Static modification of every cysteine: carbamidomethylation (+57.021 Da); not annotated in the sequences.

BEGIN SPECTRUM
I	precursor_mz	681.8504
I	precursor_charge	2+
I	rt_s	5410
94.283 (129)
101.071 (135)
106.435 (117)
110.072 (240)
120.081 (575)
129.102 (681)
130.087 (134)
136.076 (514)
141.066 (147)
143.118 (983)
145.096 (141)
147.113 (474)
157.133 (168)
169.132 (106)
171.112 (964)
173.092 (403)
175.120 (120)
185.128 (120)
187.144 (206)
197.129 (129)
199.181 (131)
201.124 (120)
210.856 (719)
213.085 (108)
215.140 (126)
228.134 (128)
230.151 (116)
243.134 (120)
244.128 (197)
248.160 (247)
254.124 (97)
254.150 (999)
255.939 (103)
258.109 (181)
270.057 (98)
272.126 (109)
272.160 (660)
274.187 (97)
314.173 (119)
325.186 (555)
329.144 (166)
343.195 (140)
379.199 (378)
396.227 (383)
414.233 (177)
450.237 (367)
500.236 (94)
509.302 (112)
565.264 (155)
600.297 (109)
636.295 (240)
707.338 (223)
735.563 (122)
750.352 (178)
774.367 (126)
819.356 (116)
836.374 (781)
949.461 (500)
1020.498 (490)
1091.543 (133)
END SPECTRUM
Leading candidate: GLTAAIEAADAMTK
Conf.: firm
Not ruled out: -
Modifications: none
Elemental formula: C57H99N15O21S
Monoisotopic mass: 1361.6861 Da
Precursor error: +0.1 ppm
Bonds covered: 12 of 13
Precursor neutral mass: 1361.686 Da
Stretches of unproven order: G1-L2
Peaks accounted for: 147.113 is y1, 248.160 is y2, 379.199 is y3, 450.237 is y4, 565.264 is y5, 636.295 is y6, 707.338 is y7, 836.374 is y8, 949.461 is y9, 1020.498 is y10, 1091.543 is y11, 171.112 is b2, 272.160 is b3, 343.195 is b4, 414.233 is b5, 129.102 is y1-H2O, 130.087 is y1-NH3, 230.151 is y2-H2O, 819.356 is y8-NH3, 254.150 is b3-H2O, 325.186 is b4-H2O, 396.227 is b5-H2O, 509.302 is b6-H2O, 143.118 is a2, 145.096 is internal-TA-CO, 157.133 is internal-AI-CO, 173.092 is internal-TA, 185.128 is internal-AI, 187.144 is internal-LT-CO, 197.129 is internal-LT-H2O, 215.140 is internal-LT, 243.134 is internal-IE, 244.128 is internal-TAA, 258.109 is internal-AAD, 272.126 is internal-EAA, 314.173 is internal-AIE, 329.144 is internal-AADA

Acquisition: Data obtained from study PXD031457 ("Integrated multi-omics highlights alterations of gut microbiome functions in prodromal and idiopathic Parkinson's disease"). The sample: organism: human gut metagenome; material: feces. Protease for the digest: trypsin. Analysis was carried out on Q Exactive HF.